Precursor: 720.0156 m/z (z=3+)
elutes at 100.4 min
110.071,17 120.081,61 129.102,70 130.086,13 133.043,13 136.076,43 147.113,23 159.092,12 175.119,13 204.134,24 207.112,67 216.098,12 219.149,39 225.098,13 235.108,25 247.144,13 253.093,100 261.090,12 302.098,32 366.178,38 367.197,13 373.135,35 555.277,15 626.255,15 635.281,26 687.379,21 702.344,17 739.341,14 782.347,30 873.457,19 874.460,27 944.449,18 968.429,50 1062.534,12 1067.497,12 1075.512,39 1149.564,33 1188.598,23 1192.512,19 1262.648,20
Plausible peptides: {"SFMESGGTVLSTNWSDVGKR": "90%"}
Modified residues: none
Chemical formula: C92H144N26O32S
Theoretical neutral mass: 2157.0161 Da
Precursor error: +4.1 ppm
Intensity explained: 23%
Bonds covered: 5 of 19
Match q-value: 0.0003
Measured neutral mass: 2157.025 Da
Residues whose order the peaks leave open: S1-F2, M3-V9, T12-K19
Identified fragments: 120.08 = immonium F, 159.09 = immonium W, 175.12 = y1+, 207.11 = a2+, 216.10 = internal-GGT, 235.11 = b2+, 1062.53 = y9+, 1149.56 = y10+, 1262.65 = y11+
Likely interfering peptide: DHIMEIFSTYGK/2 at m/z 720.85, with 147.11 = y1+, 204.13 = y2+, 253.09 = b2+, 366.18 = b3+, 367.20 = y3+, 555.28 = y5+, 626.26 = b5+, 702.34 = y6+, 739.34 = b6+, 1075.51 = y9+, 1188.60 = y10+

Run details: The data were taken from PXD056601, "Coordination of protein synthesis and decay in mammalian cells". In terms of species, the sample is from Mus musculus. Proteins were digested with trypsin. MS instrument: Orbitrap Exploris 480 | fragmentation: HCD.